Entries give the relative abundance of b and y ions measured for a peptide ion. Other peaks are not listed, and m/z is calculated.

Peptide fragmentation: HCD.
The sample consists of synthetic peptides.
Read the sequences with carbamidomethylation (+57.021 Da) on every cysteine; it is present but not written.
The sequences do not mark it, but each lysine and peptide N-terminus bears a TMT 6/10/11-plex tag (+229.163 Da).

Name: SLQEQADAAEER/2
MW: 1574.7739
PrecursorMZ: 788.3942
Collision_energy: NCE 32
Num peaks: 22
175.12 43 y1
304.16 63 y2
317.20 26 b1
430.29 22 b2
433.20 3 y3
504.24 4 y4
558.34 22 b3
575.28 100 y5
687.39 21 b4
690.31 6 y6
761.34 8 y7
815.45 12 b5
886.48 8 b6
889.40 11 y8
1001.51 48 b7
1018.44 9 y9
1072.55 9 b8
1143.58 8 b9
1146.50 9 y10
1259.59 8 y11
1272.63 17 b10
1401.67 10 b11

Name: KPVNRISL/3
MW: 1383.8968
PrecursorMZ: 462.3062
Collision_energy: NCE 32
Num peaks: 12
132.10 10 y1
219.13 22 y2
294.22 100 b1++
392.28 28 b3++
399.75 9 y7++
449.30 18 b4++
527.35 3 b5++
587.43 9 b1
602.36 7 y5
627.41 3 b7++
701.43 4 y6
798.48 82 y7

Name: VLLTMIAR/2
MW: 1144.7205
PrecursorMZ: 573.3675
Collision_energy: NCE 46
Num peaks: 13
175.12 100 y1
246.16 14 y2
329.24 63 b1
359.24 9 y3
442.32 68 b2
490.28 10 y4
555.41 63 b3
591.33 11 y5
656.45 81 b4
704.41 12 y6
787.49 15 b5
817.50 19 y7
900.58 2 b6

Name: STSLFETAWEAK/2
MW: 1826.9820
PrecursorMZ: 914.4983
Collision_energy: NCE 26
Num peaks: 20
317.20 34 b1
376.28 77 y1
418.25 32 b2
447.31 100 y2
505.28 34 b3
576.36 46 y3
618.37 59 b4
762.43 39 y4
765.43 48 b5
833.47 34 y5
894.48 47 b6
934.52 47 y6
995.52 23 b7
1063.56 28 y7
1066.56 37 b8
1210.63 28 y8
1252.64 12 b9
1381.68 18 b10
1410.75 7 y10
1452.72 7 b11

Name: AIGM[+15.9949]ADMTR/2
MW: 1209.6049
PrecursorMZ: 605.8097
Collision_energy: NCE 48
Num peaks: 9
175.12 100 y1
276.17 14 y2
301.21 92 b1
407.21 76 y3
414.29 24 b2
471.31 34 b3
522.23 5 y4
593.27 11 y5
618.35 2 b4

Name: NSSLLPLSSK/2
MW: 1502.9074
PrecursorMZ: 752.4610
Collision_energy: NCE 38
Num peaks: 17
344.21 18 b1
376.28 14 y1
431.25 13 b2
463.31 14 y2
518.28 35 b3
550.34 23 y3
631.36 62 b4
663.42 6 y4
744.45 67 b5
760.48 100 y5
841.50 1 b6
873.56 16 y6
954.58 5 b7
986.64 4 y7
1041.61 3 b8
1073.68 4 y8
1160.71 4 y9

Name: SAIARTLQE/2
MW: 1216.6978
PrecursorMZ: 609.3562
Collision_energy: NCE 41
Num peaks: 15
148.06 7 y1
276.12 14 y2
317.20 26 b1
364.73 27 b5++
388.24 48 b2
415.26 14 b6++
471.80 11 b7++
501.32 100 b3
535.83 22 b8++
572.36 56 b4
646.35 10 y5
717.39 19 y6
830.47 18 y7
901.51 38 y8
942.59 6 b7

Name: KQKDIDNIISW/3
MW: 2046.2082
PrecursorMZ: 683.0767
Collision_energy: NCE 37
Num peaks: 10
205.10 14 y1
292.13 16 y2
587.43 2 b1
594.39 20 b4++
650.93 2 b5++
708.44 40 b6++
765.47 100 b7++
822.01 30 b8++
878.55 6 b9++
922.07 2 b10++

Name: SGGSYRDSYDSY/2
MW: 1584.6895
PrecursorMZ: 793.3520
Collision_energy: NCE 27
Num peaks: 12
182.08 1 y1
269.11 2 y2
317.20 2 b1
419.22 2 b6++
476.74 15 b7++
518.28 1 b4
520.25 2 b8++
601.79 2 b9++
659.30 100 b10++
681.34 2 b5
702.82 8 b11++
1269.50 2 y11

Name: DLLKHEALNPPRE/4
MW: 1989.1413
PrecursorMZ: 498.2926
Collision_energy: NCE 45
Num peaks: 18
249.64 3 y4++
304.16 3 y2
345.20 14 b1
355.90 7 b5+++
398.91 11 b6+++
401.21 10 y3
422.59 4 b7+++
458.28 15 b2
464.82 100 b4++
498.27 25 y4
533.34 21 b5++
571.37 7 b3
597.87 7 b6++
612.31 8 y5
633.38 2 b7++
725.39 4 y6
796.43 4 y7
925.47 1 y8